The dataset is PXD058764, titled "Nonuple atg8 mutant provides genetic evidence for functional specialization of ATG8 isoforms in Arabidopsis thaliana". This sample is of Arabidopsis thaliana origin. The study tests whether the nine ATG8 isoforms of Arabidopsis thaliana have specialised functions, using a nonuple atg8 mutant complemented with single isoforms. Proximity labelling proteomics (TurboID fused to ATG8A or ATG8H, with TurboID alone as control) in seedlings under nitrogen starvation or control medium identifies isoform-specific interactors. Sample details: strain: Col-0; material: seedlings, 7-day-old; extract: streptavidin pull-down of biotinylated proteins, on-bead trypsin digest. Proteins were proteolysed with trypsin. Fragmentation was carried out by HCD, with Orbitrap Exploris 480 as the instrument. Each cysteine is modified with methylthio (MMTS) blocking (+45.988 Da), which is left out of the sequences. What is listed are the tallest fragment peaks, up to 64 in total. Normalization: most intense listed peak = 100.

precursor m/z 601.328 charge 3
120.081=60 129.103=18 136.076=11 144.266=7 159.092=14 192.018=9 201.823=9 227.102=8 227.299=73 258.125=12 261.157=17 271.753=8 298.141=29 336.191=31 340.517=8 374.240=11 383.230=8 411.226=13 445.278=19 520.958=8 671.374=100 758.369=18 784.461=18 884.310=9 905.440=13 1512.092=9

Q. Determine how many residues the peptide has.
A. It has 17 residues.

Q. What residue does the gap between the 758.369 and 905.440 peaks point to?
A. With a residue mass of 147.068, phenylalanine (F) matches the gap of 147.071.

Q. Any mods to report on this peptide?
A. Nope.

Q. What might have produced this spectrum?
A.
- WAMLGAAGFIIPEALNK | 0.99

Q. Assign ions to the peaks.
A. 120.081 is immonium F | 129.103 is y1-H2O | 159.092 is immonium W | 227.102 is internal PE | 258.125 is b2 | 261.157 is y2 | 298.141 is internal PEA | 336.191 is y6 2+ | 374.240 is y3 | 411.226 is internal IPEA | 445.278 is y4 | 671.374 is y6 | 758.369 is b8 | 784.461 is y7 | 905.440 is b9

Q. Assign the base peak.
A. For m/z 671.374, the assignment is y6: the last 6 residues (PEALNK), charge 1+.

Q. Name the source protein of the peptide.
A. Chlorophyll a-b binding protein CP26, chloroplastic (LHCB5, Q9XF89), residues 120 to 136 (other genes whose proteins hold it: 2).

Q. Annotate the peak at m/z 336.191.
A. At m/z 336.191 the ion is y6 2+, which denotes the last 6 residues (PEALNK), charge 2+.